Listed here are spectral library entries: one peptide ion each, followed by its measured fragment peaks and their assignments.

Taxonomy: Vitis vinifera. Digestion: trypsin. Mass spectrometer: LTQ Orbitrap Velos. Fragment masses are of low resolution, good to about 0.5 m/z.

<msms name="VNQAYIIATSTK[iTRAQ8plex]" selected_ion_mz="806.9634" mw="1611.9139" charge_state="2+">
<mzs>101.1 136.1 147.1 172.1 200.1 201.2 203.2 214.1 219.2 221.2 226.1 231.1 235.1 243.1 277.2 280.1 297.1 305.2 314.1 325.2 342.2 348.2 351.2 363.2 368.2 396.2 413.2 421.2 451.3 460.2 477.2 531.3 542.2 552.4 559.3 573.3 576.3 590.3 603.4 639.4 672.4 689.4 740.5 757.6 774.5 785.5 789.0 793.5 798.1 802.6 811.5 856.5 873.6 906.6 924.6 956.6 974.7 1037.7 1043.7 1144.7 1200.8 1308.7 1332.1 1394.7</mzs>
<intensities>19 13 7 6 15 14 9 20 17 10 7 8 10 40 9 6 9 7 41 11 49 10 9 15 9 15 31 6 32 9 17 8 7 44 10 10 15 6 9 58 12 13 62 6 8 17 13 10 18 12 100 8 14 6 77 16 11 39 10 8 18 8 6 11</intensities>
<annotation>"" "Y immonium" "" "" "" "" "" "b2" "" "" "" "" "" "" "" "" "" "" "a3" "b3-17" "b3" "" "" "" "" "b4-17" "b4" "" "y1" "" "" "" "" "y2" "b5-17" "" "b5" "" "" "y3" "b6-17" "b6" "y4" "y11^2+" "a7" "b7-17" "" "y5-18" "prec-18^2+" "b7" "y5" "b8-17" "b8" "y6-18" "y6" "b9-18" "" "y7" "" "b11-18" "y8" "" "" ""</annotation>
</msms>
Confidence: 0.99

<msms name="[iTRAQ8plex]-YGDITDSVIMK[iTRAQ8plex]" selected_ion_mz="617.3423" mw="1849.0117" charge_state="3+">
<mzs>291.7 348.3 348.9 403.3 418.5 427.7 451.4 468.4 485.4 495.8 519.9 528.8 532.2 547.5 553.3 555.1 564.3 569.3 572.7 578.4 582.4 586.4 589.1 593.6 598.4 599.3 605.1 607.2 608.1 611.4 625.9 627.0 634.8 671.6 677.6 691.3 695.5 700.4 739.8 745.8 753.6 773.3 794.7 801.7 816.5 859.2 929.7 1012.5 1028.5 1038.5 1056.5 1097.6 1105.6 1109.6 1127.6 1137.6 1155.6 1226.0 1236.6 1268.7 1317.9 1332.1 1407.3 1646.9</mzs>
<intensities>2 6 1 1 2 2 37 1 1 3 10 7 1 2 3 3 8 78 1 29 42 1 3 1 6 2 2 1 1 3 3 1 35 1 2 3 47 20 1 3 1 9 1 2 16 3 2 2 4 100 81 1 8 4 11 32 70 1 2 11 1 2 1 1</intensities>
<annotation>"" "y3^2+" "" "" "" "" "y1" "" "" "" "b7-18^2+" "b7^2+" "" "" "" "" "y2-18" "b8-18^2+" "" "b8^2+" "y2" "" "" "" "" "" "" "" "" "prec-18^3+" "b9-18^2+" "" "b9^2+" "" "" "" "y3" "b10^2+" "" "" "" "" "" "" "" "" "" "" "a7" "b7-18" "b7" "y7" "" "" "a8" "b8-18" "b8" "" "" "b9" "" "" "" ""</annotation>
</msms>
Confidence: 0.99

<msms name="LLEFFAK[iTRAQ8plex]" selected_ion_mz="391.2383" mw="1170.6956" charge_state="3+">
<mzs>129.1 141.1 143.1 145.1 147.1 149.0 153.1 191.1 199.2 201.2 203.2 205.2 215.1 219.2 221.2 223.2 225.2 226.2 227.2 231.1 243.1 249.1 259.1 261.7 267.2 277.1 279.3 295.2 301.2 304.2 305.3 325.8 329.2 335.4 356.2 361.3 373.3 382.2 385.3 406.2 408.2 408.8 424.2 440.3 451.3 458.3 461.3 464.3 473.3 475.3 476.2 477.3 495.2 503.3 509.3 522.4 529.8 537.3 622.4 650.5 669.4 715.5 721.5 738.5</mzs>
<intensities>2 3 3 4 2 10 7 2 28 9 6 2 5 13 7 3 4 15 36 6 8 11 2 24 5 8 2 4 3 2 9 4 2 6 29 42 9 2 10 2 2 6 5 3 100 2 2 14 32 5 2 7 2 15 2 37 2 3 3 27 8 2 8 3</intensities>
<annotation>"" "" "" "" "" "" "" "" "a2" "" "" "" "" "" "" "" "" "y1^2+" "b2" "" "" "" "" "y2^2+" "" "" "" "" "" "" "" "b5^2+" "" "" "b3" "b6^2+" "" "" "prec-18^3+" "" "" "y4^2+" "" "" "y1" "" "" "y5-18^2+" "y5^2+" "" "" "" "" "b4" "" "y2" "" "" "" "b5" "y3" "" "b6" ""</annotation>
</msms>
Confidence: 0.99

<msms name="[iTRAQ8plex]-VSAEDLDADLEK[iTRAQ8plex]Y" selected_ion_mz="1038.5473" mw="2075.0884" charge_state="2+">
<mzs>141.1 143.1 145.1 147.1 149.1 159.1 187.1 188.1 190.2 201.2 203.2 205.2 219.2 221.2 304.2 305.2 316.1 376.3 404.3 415.2 451.3 473.3 491.3 516.2 534.4 562.3 614.4 691.4 743.5 806.4 817.3 856.6 919.6 934.0 948.0 957.3 971.6 1005.5 1016.7 1029.4 1034.5 1042.6 1105.6 1157.7 1220.6 1270.7 1333.7 1385.8 1444.8 1462.7 1479.9 1514.9 1585.8 1590.9 1654.4 1672.8 1752.9 1772.0 1857.0 1870.9 1880.0 1902.3 1930.1 1933.1</mzs>
<intensities>18 7 13 15 4 9 5 5 4 30 26 7 18 16 11 31 8 14 85 5 6 9 25 4 6 24 34 31 16 100 5 53 15 4 49 7 14 7 5 22 26 14 12 18 80 46 22 21 4 37 8 8 13 11 7 62 9 70 19 6 4 5 6 8</intensities>
<annotation>"" "" "" "" "" "" "" "" "" "" "" "" "" "" "" "" "" "a1" "b1" "" "" "b2-18" "b2" "" "a3" "b3" "y2" "b4" "y3" "b5" "" "y4" "b6" "" "b12^2+" "" "y5" "" "b7-18" "prec-18^2+" "b7" "y6" "b8" "y7" "b9" "y8" "b10" "y9" "b11-18" "b11" "" "y10" "y11" "" "" "y12" "" "" "" "" "" "" "" ""</annotation>
</msms>
Confidence: 0.99